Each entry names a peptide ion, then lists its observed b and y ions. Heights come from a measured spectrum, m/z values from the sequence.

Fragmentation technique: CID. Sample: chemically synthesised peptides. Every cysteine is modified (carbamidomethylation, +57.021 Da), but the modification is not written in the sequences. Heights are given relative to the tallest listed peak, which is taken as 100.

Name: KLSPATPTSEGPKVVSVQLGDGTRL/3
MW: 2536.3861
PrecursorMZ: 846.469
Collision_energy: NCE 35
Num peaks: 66
242.186 1 b(2)
249.158 1 b(5) 2+
281.153 1 y(5) 2+
288.203 1 y(2)
309.664 1 y(6) 2+
329.218 4 b(3)
348.208 1 b(7) 2+
366.206 1 y(7) 2+
389.251 1 y(3)
426.271 1 b(4)
430.235 1 y(8) 2+
442.248 1 b(9) 2+
446.272 21 y(4)
497.308 1 b(5)
523.285 1 y(10) 2+
535.280 1 b(11) 2+
561.299 2 y(5)
598.356 7 b(6)
618.321 12 y(6)
622.354 1 y(12) 2+
647.854 1 b(13) 2+
686.401 1 y(13) 2+
695.409 1 b(7)
697.388 13 b(14) 2+
731.405 12 y(7)
746.922 4 b(15) 2+
763.438 23 y(15) 2+
790.438 2 b(16) 2+
796.456 3 b(8)
859.463 9 y(8)
871.476 1 y(17) 2+
883.488 1 b(9)
904.002 4 b(18) 2+
922.000 1 y(18) 2+
958.532 6 y(9)
960.544 7 b(19) 2+
970.526 34 y(19) 2+
989.054 1 b(20) 2+
1012.531 13 b(10)
1021.050 13 y(20) 2+
1045.564 18 y(10)
1046.568 32 b(21) 2+
1056.568 8 y(21) 2+
1069.552 4 b(11)
1075.079 1 b(22) 2+
1105.095 96 y(22) 2+
1125.602 1 b(23) 2+
1144.632 16 y(11)
1148.611 100 y(23) 2+
1166.605 1 b(12)
1203.653 1 b(24) 2+
1205.153 43 y(24) 2+
1243.700 6 y(12)
1294.700 1 b(13)
1371.795 1 y(13)
1393.769 1 b(14)
1468.848 1 y(14)
1492.837 1 b(15)
1525.870 2 y(15)
1579.869 1 b(16)
1654.912 1 y(16)
1678.937 1 b(17)
1741.944 1 y(17)
1842.992 1 y(18)
1920.080 1 b(19)
1940.045 1 y(19)

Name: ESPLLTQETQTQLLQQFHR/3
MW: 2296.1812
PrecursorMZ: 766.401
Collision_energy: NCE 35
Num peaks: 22
217.082 1 b(2)
294.156 2 y(4) 2+
312.178 9 y(2)
314.135 5 b(3)
414.727 4 y(6) 2+
427.219 17 b(4)
459.246 11 y(3)
471.269 13 y(7) 2+
535.299 5 y(8) 2+
540.303 53 b(5)
585.823 24 y(9) 2+
587.305 31 y(4)
641.350 33 b(6)
649.852 9 y(10) 2+
700.376 100 y(11) 2+
715.363 16 y(5)
898.452 10 b(8)
941.532 11 y(7)
992.534 50 y(16) 2+
1069.590 2 y(8)
1127.558 3 b(10)
1228.606 3 b(11)

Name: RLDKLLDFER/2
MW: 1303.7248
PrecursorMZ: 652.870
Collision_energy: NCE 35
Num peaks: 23
270.192 5 b(2)
304.162 1 y(2)
340.174 1 y(5) 2+
370.245 1 b(6) 2+
385.219 48 b(3)
396.716 1 y(6) 2+
451.230 96 y(3)
460.764 1 y(7) 2+
501.293 1 b(8) 2+
513.314 4 b(4)
518.277 1 y(8) 2+
566.257 8 y(4)
574.819 2 y(9) 2+
626.398 3 b(5)
679.341 4 y(5)
739.482 6 b(6)
792.425 8 y(6)
854.509 100 b(7)
920.520 71 y(7)
1001.578 3 b(8)
1035.547 7 y(8)
1130.620 24 b(9)
1148.631 10 y(9)

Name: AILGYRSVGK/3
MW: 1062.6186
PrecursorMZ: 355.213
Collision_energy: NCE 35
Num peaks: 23
102.571 1 y(2) 2+
147.113 1 y(1)
152.105 1 y(3) 2+
185.128 17 b(2)
204.134 1 y(2)
273.672 1 y(5) 2+
298.213 3 b(3)
303.203 1 y(3)
355.203 1 y(6) 2+
355.234 1 b(4)
381.219 1 b(7) 2+
383.714 19 y(7) 2+
390.235 1 y(4)
440.256 100 y(8) 2+
459.264 1 b(9) 2+
496.798 4 y(9) 2+
518.297 1 b(5)
546.336 1 y(5)
674.398 1 b(6)
709.399 1 y(6)
761.430 1 b(7)
766.421 1 y(7)
879.505 1 y(8)

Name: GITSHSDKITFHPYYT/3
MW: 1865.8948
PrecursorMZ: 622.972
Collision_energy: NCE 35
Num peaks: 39
272.160 1 b(3)
283.129 8 y(2)
292.145 1 b(6) 2+
359.193 1 b(4)
413.706 1 b(8) 2+
414.190 1 y(6) 2+
446.192 1 y(3)
464.714 1 y(7) 2+
470.248 8 b(9) 2+
496.251 2 b(5)
520.772 6 b(10) 2+
521.256 6 y(8) 2+
543.245 14 y(4)
583.283 51 b(6)
585.303 5 y(9) 2+
594.306 4 b(11) 2+
642.817 1 y(10) 2+
662.836 49 b(12) 2+
680.304 2 y(5)
686.333 1 y(11) 2+
698.310 4 b(7)
711.362 2 b(13) 2+
754.862 4 y(12) 2+
792.894 57 b(14) 2+
798.378 4 y(13) 2+
826.405 6 b(8)
827.372 6 y(6)
848.902 30 y(14) 2+
874.426 100 b(15) 2+
905.444 1 y(15) 2+
928.420 8 y(7)
939.489 1 b(9)
1040.537 1 b(10)
1041.504 2 y(8)
1169.599 1 y(9)
1187.605 1 b(11)
1284.626 1 y(10)
1324.664 1 b(12)
1508.717 1 y(12)

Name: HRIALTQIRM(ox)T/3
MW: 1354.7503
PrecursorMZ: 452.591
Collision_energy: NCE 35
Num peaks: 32
147.587 1 b(2) 2+
204.129 2 b(3) 2+
212.105 2 y(3) 2+
239.648 15 b(4) 2+
267.101 2 y(2)
268.647 3 y(4) 2+
294.167 7 b(2)
296.190 33 b(5) 2+
332.676 17 y(5) 2+
346.714 59 b(6) 2+
383.200 16 y(6) 2+
407.251 12 b(3)
410.743 100 b(7) 2+
423.202 41 y(3)
439.742 2 y(7) 2+
467.285 14 b(8) 2+
475.260 1 y(8) 2+
478.288 18 b(4)
531.802 1 y(9) 2+
536.286 80 y(4)
545.336 10 b(9) 2+
591.373 45 b(5)
609.853 7 y(10) 2+
618.853 14 b(10) 2+
664.345 47 y(5)
692.420 12 b(6)
765.392 17 y(6)
820.479 9 b(7)
878.476 2 y(7)
933.563 1 b(8)
949.514 1 y(8)
1062.598 1 y(9)

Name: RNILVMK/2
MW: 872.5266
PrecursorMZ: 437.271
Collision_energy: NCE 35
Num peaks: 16
147.113 16 y(1)
249.163 1 b(4) 2+
271.151 1 b(2)
278.153 34 y(2)
298.698 1 b(5) 2+
302.199 1 y(5) 2+
359.220 1 y(6) 2+
364.218 1 b(6) 2+
377.222 8 y(3)
384.235 4 b(3)
490.306 2 y(4)
497.319 20 b(4)
596.388 100 b(5)
603.390 2 y(5)
717.433 2 y(6)
727.428 75 b(6)

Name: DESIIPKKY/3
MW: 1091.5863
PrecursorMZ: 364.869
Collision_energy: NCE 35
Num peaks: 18
182.081 2 y(1)
219.639 1 y(3) 2+
245.077 16 b(2)
268.166 4 y(4) 2+
310.176 1 y(2)
324.708 5 y(5) 2+
332.109 1 b(3)
381.250 5 y(6) 2+
392.216 1 b(7) 2+
424.766 100 y(7) 2+
438.271 1 y(3)
445.193 1 b(4)
456.263 1 b(8) 2+
489.287 2 y(8) 2+
535.324 4 y(4)
558.277 1 b(5)
648.408 1 y(5)
761.492 1 y(6)

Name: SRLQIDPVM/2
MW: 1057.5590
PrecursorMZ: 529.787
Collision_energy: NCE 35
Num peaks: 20
150.058 3 y(1)
243.145 1 b(4) 2+
244.140 3 b(2)
249.127 4 y(2)
346.180 40 y(3)
357.201 3 b(6) 2+
357.224 3 b(3)
405.727 18 b(7) 2+
455.261 100 b(8) 2+
461.206 36 y(4)
485.283 9 b(4)
486.271 3 y(8) 2+
574.291 4 y(5)
598.367 42 b(5)
702.349 2 y(6)
713.394 55 b(6)
810.447 9 b(7)
815.433 5 y(7)
909.515 69 b(8)
971.534 1 y(8)

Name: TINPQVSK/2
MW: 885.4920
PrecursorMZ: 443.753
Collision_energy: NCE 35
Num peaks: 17
147.113 1 y(1)
215.139 41 b(2)
231.140 1 y(4) 2+
234.145 2 y(2)
279.666 1 y(5) 2+
329.182 13 b(3)
333.213 1 y(3)
336.687 5 y(6) 2+
393.229 1 y(7) 2+
426.235 1 b(4)
461.272 1 y(4)
554.293 1 b(5)
558.325 30 y(5)
653.362 2 b(6)
672.367 100 y(6)
740.394 1 b(7)
785.452 1 y(7)